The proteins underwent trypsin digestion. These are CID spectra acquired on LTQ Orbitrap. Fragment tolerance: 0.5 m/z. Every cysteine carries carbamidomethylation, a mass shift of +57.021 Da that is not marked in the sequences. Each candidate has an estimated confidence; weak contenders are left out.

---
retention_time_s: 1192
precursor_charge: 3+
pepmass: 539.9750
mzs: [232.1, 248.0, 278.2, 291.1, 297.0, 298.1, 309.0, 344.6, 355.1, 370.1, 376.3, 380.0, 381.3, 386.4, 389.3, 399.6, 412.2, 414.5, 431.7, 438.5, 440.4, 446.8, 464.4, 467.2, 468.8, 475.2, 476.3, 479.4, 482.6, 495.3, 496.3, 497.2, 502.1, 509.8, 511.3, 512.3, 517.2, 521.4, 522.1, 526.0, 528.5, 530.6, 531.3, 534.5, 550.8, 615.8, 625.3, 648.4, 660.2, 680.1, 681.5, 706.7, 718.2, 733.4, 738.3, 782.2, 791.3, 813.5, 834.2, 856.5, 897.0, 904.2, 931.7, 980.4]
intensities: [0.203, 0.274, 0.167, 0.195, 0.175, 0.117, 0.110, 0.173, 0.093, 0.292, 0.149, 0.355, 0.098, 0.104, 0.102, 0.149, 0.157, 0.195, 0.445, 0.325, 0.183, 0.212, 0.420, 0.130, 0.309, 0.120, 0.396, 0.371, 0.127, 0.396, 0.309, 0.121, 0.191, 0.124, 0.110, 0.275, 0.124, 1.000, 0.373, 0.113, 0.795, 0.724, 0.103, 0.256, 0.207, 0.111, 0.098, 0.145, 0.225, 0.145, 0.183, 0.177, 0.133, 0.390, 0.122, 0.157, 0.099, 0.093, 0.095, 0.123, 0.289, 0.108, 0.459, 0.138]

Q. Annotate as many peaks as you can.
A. b9++ 521.4 | y8++ 431.7 | y4 or b8++ 464.4 | b3 370.1 | y2 248.0 | y12++ 681.5 | b6-H2O 738.3 | y7 791.3

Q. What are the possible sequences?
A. KQIKEEATLLESTK (prob. 0.95)

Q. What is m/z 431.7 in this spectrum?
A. Assignment for m/z 431.7: y8++, i.e. the last 8 residues (ATLLESTK), charge 2+.

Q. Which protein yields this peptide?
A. Nicotinate phosphoribosyltransferase (C8U37_106171, A0A2T5IMK1), residues 481 to 494.

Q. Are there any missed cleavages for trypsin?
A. After K1 and K4; 2 in total.

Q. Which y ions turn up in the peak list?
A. y2, y7, y8 and y12.